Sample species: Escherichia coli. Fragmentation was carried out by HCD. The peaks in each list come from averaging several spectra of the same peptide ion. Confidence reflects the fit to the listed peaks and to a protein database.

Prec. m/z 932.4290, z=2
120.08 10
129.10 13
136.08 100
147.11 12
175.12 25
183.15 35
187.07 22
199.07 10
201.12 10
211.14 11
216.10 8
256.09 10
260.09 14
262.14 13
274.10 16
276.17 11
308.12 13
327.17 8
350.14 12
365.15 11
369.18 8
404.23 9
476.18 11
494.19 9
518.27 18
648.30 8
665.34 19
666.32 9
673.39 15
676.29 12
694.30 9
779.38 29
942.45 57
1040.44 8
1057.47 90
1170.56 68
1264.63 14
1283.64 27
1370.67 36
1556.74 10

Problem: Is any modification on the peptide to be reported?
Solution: None.

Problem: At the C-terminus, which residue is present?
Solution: Arginine, symbol R.

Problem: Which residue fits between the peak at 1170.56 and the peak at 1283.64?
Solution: The gap comes to 113.08. The residue that fits is leucine or isoleucine (L/I), residue mass 113.08.

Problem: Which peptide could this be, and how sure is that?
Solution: SGYGESLIDYNFNQTR
Confidence in the match: almost certain, 99%

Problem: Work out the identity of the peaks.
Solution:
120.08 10 imm F
129.10 13 none
136.08 100 imm Y
147.11 12 none
175.12 25 y1+
183.15 35 none
187.07 22 int(GE)
199.07 10 none
201.12 10 int(SL)
211.14 11 none
216.10 8 none
256.09 10 int(GES-H2O)
260.09 14 none
262.14 13 none
274.10 16 int(GES)
276.17 11 y2+
308.12 13 b3+
327.17 8 none
350.14 12 int(YGE)
365.15 11 b4+
369.18 8 none
404.23 9 y3+
476.18 11 b5-H2O+
494.19 9 b5+
518.27 18 y4+
648.30 8 none
665.34 19 y5+
666.32 9 none
673.39 15 none
676.29 12 b7-H2O+
694.30 9 b7+
779.38 29 y6+
942.45 57 y7+
1040.44 8 y8-NH3+
1057.47 90 y8+
1170.56 68 y9+
1264.63 14 none
1283.64 27 y10+
1370.67 36 y11+
1556.74 10 y13+

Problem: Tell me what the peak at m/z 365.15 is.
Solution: The peak at m/z 365.15 comes from b4+, that is, the first 4 residues (SGYG), charge 1+.

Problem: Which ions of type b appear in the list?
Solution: b3, b4, b5 and b7.